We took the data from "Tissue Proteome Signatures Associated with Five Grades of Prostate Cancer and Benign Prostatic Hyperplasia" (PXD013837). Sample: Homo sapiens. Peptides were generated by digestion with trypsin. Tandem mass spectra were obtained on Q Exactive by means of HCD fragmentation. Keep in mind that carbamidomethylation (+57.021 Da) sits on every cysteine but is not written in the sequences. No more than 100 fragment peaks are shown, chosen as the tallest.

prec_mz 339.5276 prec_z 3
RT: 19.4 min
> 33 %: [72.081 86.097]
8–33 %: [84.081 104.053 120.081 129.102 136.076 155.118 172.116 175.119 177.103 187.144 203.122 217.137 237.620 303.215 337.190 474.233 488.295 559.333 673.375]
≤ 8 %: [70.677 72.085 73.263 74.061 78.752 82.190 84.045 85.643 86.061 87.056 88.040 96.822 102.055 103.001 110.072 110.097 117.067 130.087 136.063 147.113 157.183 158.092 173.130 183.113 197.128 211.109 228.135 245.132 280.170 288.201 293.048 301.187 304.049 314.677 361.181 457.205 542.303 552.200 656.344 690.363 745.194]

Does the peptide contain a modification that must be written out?
The answer is no.

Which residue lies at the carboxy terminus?
It is arginine (R).

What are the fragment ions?
immonium V 72.081 | immonium Q-NH3 84.045 | immonium K-NH3 84.081 | immonium L/I 86.097 | immonium N 87.056 | immonium M 104.053 | y1-NH3 158.092 | y1 175.119 | a2 203.122 | internal ML-CO 217.137 | internal LN 228.135 | internal ML 245.132 | y5++ 280.170 | y2 303.215 | y6++ 337.190 | y4 488.295 | y5-NH3 542.303 | y5 559.333 | y6-NH3 656.344 | y6 673.375

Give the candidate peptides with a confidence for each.
VMLNAGQKR (confident, 98%)

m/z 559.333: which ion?
Identity of m/z 559.333: y5 - the last 5 residues (AGQKR), charge 1+.